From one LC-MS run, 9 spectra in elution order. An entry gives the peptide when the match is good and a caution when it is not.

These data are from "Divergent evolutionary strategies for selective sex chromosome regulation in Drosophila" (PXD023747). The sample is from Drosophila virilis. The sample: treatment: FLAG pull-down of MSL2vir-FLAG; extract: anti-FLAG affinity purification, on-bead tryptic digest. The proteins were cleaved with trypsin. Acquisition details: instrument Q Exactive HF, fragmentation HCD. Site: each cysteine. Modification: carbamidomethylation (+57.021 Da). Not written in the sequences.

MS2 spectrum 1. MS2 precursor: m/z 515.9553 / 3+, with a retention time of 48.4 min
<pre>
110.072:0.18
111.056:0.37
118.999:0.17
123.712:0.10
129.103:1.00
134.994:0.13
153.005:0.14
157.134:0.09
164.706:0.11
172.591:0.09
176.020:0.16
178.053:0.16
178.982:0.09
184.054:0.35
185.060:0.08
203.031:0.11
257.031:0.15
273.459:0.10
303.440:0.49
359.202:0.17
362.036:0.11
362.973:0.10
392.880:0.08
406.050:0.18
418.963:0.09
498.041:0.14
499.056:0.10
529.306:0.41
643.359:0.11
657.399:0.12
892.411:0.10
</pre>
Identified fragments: {"529.306": "y5", "359.202": "y3", "657.399": "y6", "643.359": "y12^2"}
Match: KMTDTTPLKGIPSR isolated at M+1
Conf.: fairly confident
PTMs: none
Protein's organism: Drosophila virilis
Order not shown by the fragments: K1-M2, T3-L8, G10-I11, P12-R14

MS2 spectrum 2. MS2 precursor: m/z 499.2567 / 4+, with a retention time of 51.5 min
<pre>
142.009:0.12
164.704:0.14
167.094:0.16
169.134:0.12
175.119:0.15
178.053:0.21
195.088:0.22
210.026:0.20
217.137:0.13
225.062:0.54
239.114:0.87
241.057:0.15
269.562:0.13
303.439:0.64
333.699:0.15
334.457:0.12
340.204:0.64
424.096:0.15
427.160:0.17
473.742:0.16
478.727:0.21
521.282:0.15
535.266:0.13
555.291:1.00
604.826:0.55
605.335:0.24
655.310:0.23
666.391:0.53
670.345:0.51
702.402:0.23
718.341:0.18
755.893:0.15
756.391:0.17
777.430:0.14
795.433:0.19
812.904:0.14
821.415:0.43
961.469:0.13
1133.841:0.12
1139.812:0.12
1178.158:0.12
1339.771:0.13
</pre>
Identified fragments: {"239.114": "b2", "666.391": "y5", "821.415": "y13^2", "655.310": "b11-H2O^2", "478.727": "b8^2", "795.433": "y6", "756.391": "y12^2 isotope", "473.742": "y15^4", "333.699": "y5^2", "755.893": "y12^2", "777.430": "y6-H2O", "812.904": "y13-NH3^2", "535.266": "b9^2"}
Match: THLMMREGIEESYRLK isolated at M+1
Conf.: fairly confident
PTMs: none
Protein's organism: Drosophila virilis
Order not shown by the fragments: M5-G8, S12-K16

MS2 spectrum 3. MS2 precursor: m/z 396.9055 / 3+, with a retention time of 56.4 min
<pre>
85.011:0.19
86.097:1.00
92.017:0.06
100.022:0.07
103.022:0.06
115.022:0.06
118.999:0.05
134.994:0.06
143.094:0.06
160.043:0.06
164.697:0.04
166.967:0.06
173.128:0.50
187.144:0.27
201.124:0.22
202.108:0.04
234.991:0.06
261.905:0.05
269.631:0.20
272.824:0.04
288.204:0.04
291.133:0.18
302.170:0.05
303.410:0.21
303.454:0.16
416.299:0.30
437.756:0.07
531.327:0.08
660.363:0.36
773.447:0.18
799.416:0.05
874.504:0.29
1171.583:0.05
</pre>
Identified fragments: {"86.097": "imm L/I", "173.128": "a2", "660.363": "y5", "416.299": "y3", "874.504": "y7", "201.124": "b2", "773.447": "y6", "531.327": "y4", "437.756": "y7^2", "302.170": "internal SLT"}
Match: LSLTIEDLRK isolated at M+1
Conf.: confident
PTMs: none
Protein's organism: Drosophila virilis
Order not shown by the fragments: L1-S2, L8-K10

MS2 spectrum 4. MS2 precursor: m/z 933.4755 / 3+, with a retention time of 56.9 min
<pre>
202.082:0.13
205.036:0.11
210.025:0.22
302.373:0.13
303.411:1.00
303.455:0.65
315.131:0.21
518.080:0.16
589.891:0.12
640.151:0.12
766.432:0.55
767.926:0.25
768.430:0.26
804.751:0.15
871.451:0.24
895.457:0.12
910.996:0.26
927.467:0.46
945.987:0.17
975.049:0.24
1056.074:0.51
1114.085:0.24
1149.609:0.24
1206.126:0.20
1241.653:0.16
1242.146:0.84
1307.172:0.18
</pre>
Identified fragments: {"1242.146": "y22^2 isotope", "766.432": "y6", "1056.074": "y18^2", "768.430": "y13^2 isotope", "767.926": "y13^2", "315.131": "b3", "1206.126": "y21^2", "1241.653": "y22^2"}
Match: NAEANADYKGLDADRLVVDHIQVNR isolated at M+2
Conf.: tentative

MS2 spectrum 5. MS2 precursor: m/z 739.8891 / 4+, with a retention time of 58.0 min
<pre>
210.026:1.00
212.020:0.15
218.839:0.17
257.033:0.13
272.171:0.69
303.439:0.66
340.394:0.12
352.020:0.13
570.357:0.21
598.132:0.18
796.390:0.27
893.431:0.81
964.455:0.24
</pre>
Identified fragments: {"272.171": "y2"}
Match: FEASGFCYVNDIVIGILELLKYHPR isolated at M+3
Conf.: tentative

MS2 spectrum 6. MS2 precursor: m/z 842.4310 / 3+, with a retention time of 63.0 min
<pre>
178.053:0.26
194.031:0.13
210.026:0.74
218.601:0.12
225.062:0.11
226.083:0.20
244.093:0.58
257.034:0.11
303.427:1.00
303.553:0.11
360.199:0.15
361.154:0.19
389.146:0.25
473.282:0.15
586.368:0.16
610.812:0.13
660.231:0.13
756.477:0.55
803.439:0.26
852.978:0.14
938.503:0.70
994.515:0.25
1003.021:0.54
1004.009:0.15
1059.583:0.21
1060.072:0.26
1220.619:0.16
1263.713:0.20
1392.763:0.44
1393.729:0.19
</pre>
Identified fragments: {"938.503": "y17^2", "244.093": "b2", "756.477": "y7", "1003.021": "y18^2", "1392.763": "y12", "803.439": "y14^2", "994.515": "y18-NH3^2", "389.146": "b3-H2O", "1059.583": "y19^2", "1263.713": "y11", "226.083": "b2-H2O", "586.368": "y5", "360.199": "y3", "473.282": "y4", "852.978": "y15^2"}
Match: ENYLEGNVNVESYEKGILIQGR isolated at M+1
Conf.: confident
PTMs: none
Protein's organism: Drosophila virilis
Order not shown by the fragments: E1-N2, G6-N7, N9-V10, S12-K15, G16-I17, Q20-R22

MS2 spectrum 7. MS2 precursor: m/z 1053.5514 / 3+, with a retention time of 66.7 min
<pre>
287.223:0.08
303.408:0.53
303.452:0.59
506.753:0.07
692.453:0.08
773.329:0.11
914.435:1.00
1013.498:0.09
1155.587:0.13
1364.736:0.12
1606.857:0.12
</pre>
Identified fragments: {"914.435": "y8", "1155.587": "y11", "1606.857": "b15", "1013.498": "y9"}
Match: KVEPAAVEVIDLVNEPEVAAAVPNTPNSER isolated at M+1
Conf.: tentative

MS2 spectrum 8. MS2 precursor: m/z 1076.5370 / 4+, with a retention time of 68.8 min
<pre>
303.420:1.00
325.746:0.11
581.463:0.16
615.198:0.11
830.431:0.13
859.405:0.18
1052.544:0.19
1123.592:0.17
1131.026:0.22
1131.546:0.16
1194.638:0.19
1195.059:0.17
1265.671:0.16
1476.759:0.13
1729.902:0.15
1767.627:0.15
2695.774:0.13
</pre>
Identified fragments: {"1131.026": "b20^2", "1194.638": "y11", "1052.544": "y9", "1123.592": "y10", "1195.059": "b21^2", "1265.671": "y12"}
Match: IEGDRVVCSAYSHELPNYGIQVGLTNYAAAYCTGLLVAR isolated at M+2
Conf.: tentative

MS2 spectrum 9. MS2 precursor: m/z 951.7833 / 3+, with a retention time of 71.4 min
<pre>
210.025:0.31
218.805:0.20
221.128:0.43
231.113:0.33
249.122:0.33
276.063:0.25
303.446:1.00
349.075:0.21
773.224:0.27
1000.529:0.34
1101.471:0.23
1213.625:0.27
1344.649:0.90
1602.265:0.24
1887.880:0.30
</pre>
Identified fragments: {"1344.649": "y11", "221.128": "a2", "231.113": "b2-H2O", "249.122": "b2", "1213.625": "y10", "276.063": "internal DC"}
Match: FTIDCTNIAEDNIMDVADFEKYVK isolated at M+2
Conf.: tentative